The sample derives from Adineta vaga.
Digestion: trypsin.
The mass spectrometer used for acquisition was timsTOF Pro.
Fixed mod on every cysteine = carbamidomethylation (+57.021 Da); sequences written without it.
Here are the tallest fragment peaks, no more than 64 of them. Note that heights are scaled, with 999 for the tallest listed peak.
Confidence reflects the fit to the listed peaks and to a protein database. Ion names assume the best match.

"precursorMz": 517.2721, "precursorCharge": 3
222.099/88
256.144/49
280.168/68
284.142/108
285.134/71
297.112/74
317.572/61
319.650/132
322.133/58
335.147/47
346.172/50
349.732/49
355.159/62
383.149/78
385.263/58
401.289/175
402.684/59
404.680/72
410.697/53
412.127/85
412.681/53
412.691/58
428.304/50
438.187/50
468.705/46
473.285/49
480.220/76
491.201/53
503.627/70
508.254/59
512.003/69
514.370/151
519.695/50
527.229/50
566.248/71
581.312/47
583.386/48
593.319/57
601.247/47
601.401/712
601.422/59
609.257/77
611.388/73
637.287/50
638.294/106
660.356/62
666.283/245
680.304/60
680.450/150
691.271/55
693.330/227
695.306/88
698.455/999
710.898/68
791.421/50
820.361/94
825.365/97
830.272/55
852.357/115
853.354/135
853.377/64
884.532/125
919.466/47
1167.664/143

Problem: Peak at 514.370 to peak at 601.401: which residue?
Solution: The gap amounts to 87.031; the matching residue is serine (S) at residue mass 87.032.

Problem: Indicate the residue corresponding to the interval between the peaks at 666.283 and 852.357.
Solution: The match is tryptophan (W): gap 186.074, residue mass 186.079.

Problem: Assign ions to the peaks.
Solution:
349.732	y_6 2+
383.149	b_4
401.289	y_3
514.370	y_4
583.386	y_5-H2O
601.401	y_5
666.283	b_6
680.450	y_6-H2O
698.455	y_6
852.357	b_7
884.532	y_7
1167.664	y_9

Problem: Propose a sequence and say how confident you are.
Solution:
1) MGGHPWWPSLIIR | very high

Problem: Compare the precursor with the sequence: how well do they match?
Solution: Error -5.1 ppm vs. calculated m/z 517.2747.